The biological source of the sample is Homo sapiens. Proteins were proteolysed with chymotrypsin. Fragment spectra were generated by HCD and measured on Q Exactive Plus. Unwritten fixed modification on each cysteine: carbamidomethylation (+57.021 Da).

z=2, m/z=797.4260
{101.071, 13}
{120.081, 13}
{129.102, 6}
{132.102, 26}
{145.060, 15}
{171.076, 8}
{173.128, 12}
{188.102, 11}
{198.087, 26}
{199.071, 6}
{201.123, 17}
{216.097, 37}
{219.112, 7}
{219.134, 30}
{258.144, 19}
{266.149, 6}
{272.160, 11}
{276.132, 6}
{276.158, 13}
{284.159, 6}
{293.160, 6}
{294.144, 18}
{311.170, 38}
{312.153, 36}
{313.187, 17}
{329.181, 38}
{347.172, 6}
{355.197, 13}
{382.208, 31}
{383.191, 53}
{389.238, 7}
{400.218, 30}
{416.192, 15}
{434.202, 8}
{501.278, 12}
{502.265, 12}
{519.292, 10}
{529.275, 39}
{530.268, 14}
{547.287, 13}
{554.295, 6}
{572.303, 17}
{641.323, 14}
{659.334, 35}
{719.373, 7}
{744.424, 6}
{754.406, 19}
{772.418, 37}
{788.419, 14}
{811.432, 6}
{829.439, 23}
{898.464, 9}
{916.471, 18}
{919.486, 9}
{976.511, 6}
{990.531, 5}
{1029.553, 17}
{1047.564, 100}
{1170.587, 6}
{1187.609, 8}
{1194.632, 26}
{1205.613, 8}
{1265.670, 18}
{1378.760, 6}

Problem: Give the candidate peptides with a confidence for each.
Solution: QSIAFPSKTSASIGSL
ID confidence: confident
Close rivals: none in contention

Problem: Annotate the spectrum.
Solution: 383.191: b4-NH3; 529.275: b5-H2O; 329.181: b3; 311.170: b3-H2O; 216.097: b2; 312.153: b3-NH3; 382.208: b4-H2O; 219.134: y2; 400.218: b4; 1194.632: y12; 132.102: y1; 198.087: b2-H2O; 258.144: y3-H2O; 1265.670: y13; 313.187: int(PSK); 572.303: int(PSKTSA); 201.123: y2-H2O; 145.060: int(GS); 788.419: precursor-H2O 2+; 276.158: y3; 101.071: a1; 120.081: imm F; 547.287: b5; 188.102: a2; 272.160: int(SIA); 519.292: a5; 1205.613: b12; 1187.609: b12-H2O; 219.112: int(AF); 389.238: y4; 1378.760: y14; 199.071: b2-NH3

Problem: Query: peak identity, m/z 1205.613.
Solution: You are looking at b12 at m/z 1205.613, which corresponds to the first 12 residues (QSIAFPSKTSAS), charge 1+.

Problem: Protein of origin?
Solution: Myelin proteolipid protein (PLP1, P60201), residues 185 to 200.